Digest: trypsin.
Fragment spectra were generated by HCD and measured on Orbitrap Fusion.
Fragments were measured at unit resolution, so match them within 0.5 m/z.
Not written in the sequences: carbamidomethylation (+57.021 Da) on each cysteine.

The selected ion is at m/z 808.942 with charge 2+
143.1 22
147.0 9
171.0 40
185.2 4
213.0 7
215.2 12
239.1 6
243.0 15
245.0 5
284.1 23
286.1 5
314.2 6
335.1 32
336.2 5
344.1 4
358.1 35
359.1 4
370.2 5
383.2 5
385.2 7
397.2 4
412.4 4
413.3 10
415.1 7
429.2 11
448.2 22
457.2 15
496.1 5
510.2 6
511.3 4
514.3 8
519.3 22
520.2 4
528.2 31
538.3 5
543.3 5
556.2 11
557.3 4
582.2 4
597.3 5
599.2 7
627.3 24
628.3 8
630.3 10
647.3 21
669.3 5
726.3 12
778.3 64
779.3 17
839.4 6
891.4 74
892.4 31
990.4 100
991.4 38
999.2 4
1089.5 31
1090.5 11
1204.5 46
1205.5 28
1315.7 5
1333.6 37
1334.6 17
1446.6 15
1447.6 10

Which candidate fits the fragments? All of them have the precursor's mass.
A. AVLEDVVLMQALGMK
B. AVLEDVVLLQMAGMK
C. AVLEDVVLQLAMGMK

Option A, AVLEDVVLMQALGMK. Per candidate, the matched b and y ions number 20 for A, 17 for B and 17 for C.

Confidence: confident
Peak identities: 143.1 is a2, 147.0 is y1, 171.0 is b2, 284.1 is b3, 335.1 is y3, 385.2 is a4, 413.3 is b4, 448.2 is y4, 510.2 is b5-H2O, 519.3 is y5, 520.2 is y5 M+1, 528.2 is b5, 599.2 is a6, 627.3 is b6, 628.3 is b6 M+1, 630.3 is y6-NH3, 647.3 is y6, 726.3 is b7, 778.3 is y7, 779.3 is y7 M+1, 839.4 is b8, 891.4 is y8, 892.4 is y8 M+1, 990.4 is y9, 991.4 is y9 M+1, 1089.5 is y10, 1090.5 is y10 M+1, 1204.5 is y11, 1205.5 is y11 M+1, 1315.7 is y12-H2O, 1333.6 is y12, 1334.6 is y12 M+1, 1446.6 is y13, 1447.6 is y13 M+1